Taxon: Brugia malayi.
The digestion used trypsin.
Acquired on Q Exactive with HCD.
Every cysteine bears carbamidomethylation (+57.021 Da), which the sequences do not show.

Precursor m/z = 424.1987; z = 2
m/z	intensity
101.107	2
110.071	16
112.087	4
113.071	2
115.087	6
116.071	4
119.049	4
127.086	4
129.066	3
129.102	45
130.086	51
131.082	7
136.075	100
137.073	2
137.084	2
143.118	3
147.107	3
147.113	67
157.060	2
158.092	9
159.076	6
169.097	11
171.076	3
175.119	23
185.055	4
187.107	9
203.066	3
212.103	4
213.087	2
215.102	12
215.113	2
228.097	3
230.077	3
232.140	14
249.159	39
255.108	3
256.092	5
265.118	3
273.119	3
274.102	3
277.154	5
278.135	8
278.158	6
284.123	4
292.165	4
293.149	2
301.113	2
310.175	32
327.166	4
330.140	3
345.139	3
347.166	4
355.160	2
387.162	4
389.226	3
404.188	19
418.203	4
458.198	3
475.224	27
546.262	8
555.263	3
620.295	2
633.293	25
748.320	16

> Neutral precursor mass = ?
846.383 Da, the result of (m/z minus 1.00728) times 2.

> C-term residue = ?
R = arginine.

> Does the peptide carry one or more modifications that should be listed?
None.

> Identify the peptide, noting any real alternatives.
#1 VDSAAGGDR | near certain

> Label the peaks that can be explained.
y5 = 475.224; y7 = 633.293; y1 = 175.119; y4 = 404.188; y8 = 748.320; b2 = 215.102; a2 = 187.107; y1-NH3 = 158.092; y6 = 546.262; int. DSA-H2O = 256.092; imm R-NH3 = 112.087; b3-H2O = 284.123; y3 = 347.166; y4-NH3 = 387.162; int. DSAA = 345.139; y2-NH3 = 273.119; int. DSA = 274.102; y3-NH3 = 330.140; y6-NH3++ = 265.118; y5-NH3 = 458.198; int. GGD = 230.077; b4-H2O = 355.160; int. AGGD = 301.113

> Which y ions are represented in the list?
y1, y3, y4, y5, y6, y7 and y8.